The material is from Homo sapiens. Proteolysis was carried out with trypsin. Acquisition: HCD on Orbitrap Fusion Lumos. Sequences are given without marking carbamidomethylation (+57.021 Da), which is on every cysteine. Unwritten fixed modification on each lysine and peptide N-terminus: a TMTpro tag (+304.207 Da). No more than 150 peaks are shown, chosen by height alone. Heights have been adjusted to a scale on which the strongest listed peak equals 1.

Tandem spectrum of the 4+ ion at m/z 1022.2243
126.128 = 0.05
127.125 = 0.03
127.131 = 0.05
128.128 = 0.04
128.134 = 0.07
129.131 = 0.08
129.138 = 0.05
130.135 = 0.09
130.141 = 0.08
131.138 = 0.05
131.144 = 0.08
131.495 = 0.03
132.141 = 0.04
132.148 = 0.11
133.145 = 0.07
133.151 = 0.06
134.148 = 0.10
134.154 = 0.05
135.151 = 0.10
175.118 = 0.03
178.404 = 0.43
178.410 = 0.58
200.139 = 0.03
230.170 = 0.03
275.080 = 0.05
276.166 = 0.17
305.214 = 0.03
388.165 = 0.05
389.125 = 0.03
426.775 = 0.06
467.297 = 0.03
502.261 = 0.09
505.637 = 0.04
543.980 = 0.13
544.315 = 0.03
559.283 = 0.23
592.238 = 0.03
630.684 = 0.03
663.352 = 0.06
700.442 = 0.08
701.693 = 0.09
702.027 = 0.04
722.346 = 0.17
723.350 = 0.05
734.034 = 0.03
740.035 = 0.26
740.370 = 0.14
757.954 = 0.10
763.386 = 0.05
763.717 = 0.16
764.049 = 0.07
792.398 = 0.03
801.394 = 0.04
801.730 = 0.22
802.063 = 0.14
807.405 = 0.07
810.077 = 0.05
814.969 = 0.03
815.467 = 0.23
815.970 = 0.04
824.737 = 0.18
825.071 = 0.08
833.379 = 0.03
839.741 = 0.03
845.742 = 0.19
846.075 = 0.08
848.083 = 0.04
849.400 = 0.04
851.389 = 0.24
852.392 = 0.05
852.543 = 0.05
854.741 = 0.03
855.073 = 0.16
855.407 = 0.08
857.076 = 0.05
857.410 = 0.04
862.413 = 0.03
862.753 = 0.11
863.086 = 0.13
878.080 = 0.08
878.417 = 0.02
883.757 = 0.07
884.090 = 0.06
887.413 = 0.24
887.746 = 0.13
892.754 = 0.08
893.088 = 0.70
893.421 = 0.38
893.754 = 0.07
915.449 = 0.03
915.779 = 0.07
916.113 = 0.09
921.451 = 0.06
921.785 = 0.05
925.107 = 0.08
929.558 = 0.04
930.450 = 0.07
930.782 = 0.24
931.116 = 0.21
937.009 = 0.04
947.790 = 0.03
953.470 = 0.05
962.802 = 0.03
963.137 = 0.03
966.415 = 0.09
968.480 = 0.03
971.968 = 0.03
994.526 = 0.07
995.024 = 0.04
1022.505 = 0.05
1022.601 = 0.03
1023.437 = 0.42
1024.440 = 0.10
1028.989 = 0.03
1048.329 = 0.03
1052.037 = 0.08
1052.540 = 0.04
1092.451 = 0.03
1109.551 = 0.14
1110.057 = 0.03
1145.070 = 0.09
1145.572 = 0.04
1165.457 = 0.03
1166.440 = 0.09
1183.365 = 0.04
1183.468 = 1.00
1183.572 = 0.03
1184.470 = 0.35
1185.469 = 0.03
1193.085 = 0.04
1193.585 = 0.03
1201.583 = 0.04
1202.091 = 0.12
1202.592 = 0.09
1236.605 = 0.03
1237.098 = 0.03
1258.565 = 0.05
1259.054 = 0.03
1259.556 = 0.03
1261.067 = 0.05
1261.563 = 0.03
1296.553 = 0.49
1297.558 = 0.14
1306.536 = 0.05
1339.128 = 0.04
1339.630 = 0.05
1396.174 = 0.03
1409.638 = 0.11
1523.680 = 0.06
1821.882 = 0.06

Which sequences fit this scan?
KDKDDDGGEDDDANCNLICGDEYGPETR
Chance of being right: 99%
Other contenders: none in contention

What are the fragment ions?
- 1183.468: y10
- 893.088: b16 3+
- 1296.553: y11
- 893.421: b16 3+ isotope
- 1184.470: y10 isotope
- 740.035: b12 3+
- 851.389: y7
- 930.782: b17 3+
- 815.467: b6 2+
- 559.283: y5
- 801.730: b14 3+
- 931.116: b17 3+ isotope
- 276.166: y2
- 722.346: y6
- 763.717: b13 3+
- 855.073: b15 3+
- 1109.551: b12 2+
- 802.063: b14 3+ isotope
- 740.370: b12 3+ isotope
- 1297.558: y11 isotope
- 543.980: b6 3+
- 1202.091: b14 2+
- 132.148: reporter ion
- 1409.638: y12
- 135.151: reporter ion
- 134.148: reporter ion
- 757.954: b5 2+
- 701.693: b11 3+
- 1145.070: b13 2+
- 502.261: y4
- 1202.592: b14 2+ isotope
- 966.415: y8
- 1166.440: y10-NH3
- 130.135: reporter ion
- 131.144: reporter ion
- 1052.037: b11 2+
- 129.131: reporter ion
- 700.442: b4 2+
- 130.141: reporter ion
- 855.407: b15 3+ isotope
- 994.526: b10 2+
- 128.134: reporter ion
- 893.754: b16 3+ 2nd isotope
- 764.049: b13 3+ isotope
- 133.145: reporter ion
- 663.352: b10 3+
- 133.151: reporter ion
- 426.775: b2 2+
- 1523.680: y13
- 134.154: reporter ion
- 852.392: y7 isotope
- 131.138: reporter ion
- 275.080: NC internal
- 852.543: b2
- 129.138: reporter ion
- 388.165: CNL internal
- 127.131: reporter ion
- 1339.630: b16 2+ isotope
- 723.350: y6 isotope
- 126.128: reporter ion
- 1339.128: b16 2+
- 128.128: reporter ion
- 1193.085: b14-H2O 2+
- 702.027: b11 3+ isotope
- 1145.572: b13 2+ isotope
- 132.141: reporter ion
- 937.009: b9 2+
- 995.024: b10 2+ isotope
- 1052.540: b11 2+ isotope
- 815.970: b6 2+ isotope
- 505.637: b5 3+
- 1110.057: b12 2+ isotope
- 389.125: NCN internal
- 592.238: y10 2+
- 127.125: reporter ion
- 1185.469: y10 2nd isotope
- 833.379: y7-H2O
- 1193.585: b14-H2O 2+ isotope
- 175.118: y1
- 467.297: b4 3+
- 1165.457: y10-H2O
- 968.480: b18 3+
- 305.214: cleaved tag
- 544.315: b6 3+ isotope